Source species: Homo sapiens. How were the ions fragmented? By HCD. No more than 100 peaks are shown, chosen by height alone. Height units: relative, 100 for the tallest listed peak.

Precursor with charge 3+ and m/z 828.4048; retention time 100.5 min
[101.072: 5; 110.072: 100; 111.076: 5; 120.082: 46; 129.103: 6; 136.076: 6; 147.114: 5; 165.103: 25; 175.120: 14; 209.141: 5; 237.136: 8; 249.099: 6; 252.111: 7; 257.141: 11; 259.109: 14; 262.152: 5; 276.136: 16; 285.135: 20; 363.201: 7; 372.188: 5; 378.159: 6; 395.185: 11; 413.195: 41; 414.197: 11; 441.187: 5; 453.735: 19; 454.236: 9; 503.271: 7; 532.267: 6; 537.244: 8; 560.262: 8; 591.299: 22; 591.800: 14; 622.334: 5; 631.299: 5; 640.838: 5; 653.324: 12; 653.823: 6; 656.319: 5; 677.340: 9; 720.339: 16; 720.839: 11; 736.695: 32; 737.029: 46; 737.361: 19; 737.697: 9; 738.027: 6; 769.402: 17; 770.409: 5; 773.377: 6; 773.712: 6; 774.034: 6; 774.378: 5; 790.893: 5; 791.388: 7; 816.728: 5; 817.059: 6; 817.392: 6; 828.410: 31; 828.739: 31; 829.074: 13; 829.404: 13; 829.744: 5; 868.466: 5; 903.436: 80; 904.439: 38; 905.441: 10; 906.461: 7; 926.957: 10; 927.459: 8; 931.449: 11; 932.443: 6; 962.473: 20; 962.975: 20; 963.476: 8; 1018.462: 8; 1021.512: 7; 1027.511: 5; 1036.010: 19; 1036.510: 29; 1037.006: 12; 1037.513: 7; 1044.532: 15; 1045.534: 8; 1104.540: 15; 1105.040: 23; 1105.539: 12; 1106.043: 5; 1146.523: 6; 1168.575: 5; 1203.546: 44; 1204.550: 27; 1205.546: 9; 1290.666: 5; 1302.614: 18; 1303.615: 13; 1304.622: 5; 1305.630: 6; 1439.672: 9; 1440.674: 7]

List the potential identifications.
  FQHFATQAIHVGQDPEQWTSR (99%)

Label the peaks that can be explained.
101.072: Imm-Q
110.072: Imm-H
111.076: Imm-H iso1
120.082: Imm-F
175.120: y1+
209.141: int HV-CO
237.136: int HV
257.141: int HF-CO
259.109: b2-NH3+
262.152: y2+
276.136: b2+
285.135: int HF
363.201: y3+
372.188: int ATQA
395.185: b3-H2O+
413.195: b3+
414.197: b3+ iso1
532.267: a4+
560.262: b4+
591.299: b10++
591.800: b10++ iso1
631.299: b5+
640.838: b11++
677.340: y5+
720.339: y12++
720.839: y12++ iso1
736.695: y19+++
737.029: y19+++ iso1
737.361: y19+++ iso2
737.697: y19+++ iso3
790.893: b14++
791.388: b14++ iso1
828.410: parent+++
828.739: parent+++ iso1
829.074: parent+++ iso2
829.404: parent+++ iso3
903.436: y7+
904.439: y7+ iso1
905.441: y7+ iso2
926.957: y16++
927.459: y16++ iso1
931.449: b8+
962.473: y17++
962.975: y17++ iso1
963.476: y17++ iso2
1018.462: y8+
1027.511: b9-NH3+
1036.010: y18++
1036.510: y18++ iso1
1037.006: y18++ iso2
1037.513: y18++ iso3
1044.532: b9+
1045.534: b9+ iso1
1104.540: y19++
1105.040: y19++ iso1
1105.539: y19++ iso2
1106.043: y19++ iso3
1146.523: y9+
1168.575: y20++
1203.546: y10+
1204.550: y10+ iso1
1205.546: y10+ iso2
1302.614: y11+
1303.615: y11+ iso1
1304.622: y11+ iso2
1305.630: y11+ iso3
1439.672: y12+
1440.674: y12+ iso1